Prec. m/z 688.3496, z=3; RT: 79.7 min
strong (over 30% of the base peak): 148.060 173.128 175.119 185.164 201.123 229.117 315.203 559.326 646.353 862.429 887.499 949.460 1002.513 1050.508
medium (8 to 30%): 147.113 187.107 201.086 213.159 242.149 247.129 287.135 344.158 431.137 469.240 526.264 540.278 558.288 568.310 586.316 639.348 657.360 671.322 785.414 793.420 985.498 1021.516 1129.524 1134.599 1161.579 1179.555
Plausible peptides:
1. VTGGQTIQVETSSESPFPAK: 99%
Explained intensity: 53%
Bond coverage: 11 of 19
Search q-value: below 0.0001
Organism: Mus musculus
Observed mass: 2062.027 Da
Stretches of unproven order: V1-T2, G3-I7, S13-E14, P16-F17, P18-A19
Fragment annotation: y3+ 315.203, b2+ 201.123, y10+ 1050.508, y8+ 862.429, y6+ 646.353, y9+ 949.460, y5+ 559.326, a2+ 173.128, int VE 229.117, b8+ 785.414, int TGGQ 344.158, y1+ 147.113, y11+ 1179.555, b7-H2O+ 639.348, int GQT 287.135, b7+ 657.360, int IQ 242.149, b6-H2O+ 526.264

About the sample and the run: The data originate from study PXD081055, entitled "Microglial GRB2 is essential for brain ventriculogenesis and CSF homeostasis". Taxonomy: Mus musculus. Digestion enzyme: trypsin. Mass spectrometer: Q Exactive Plus. Fragmentation method: HCD.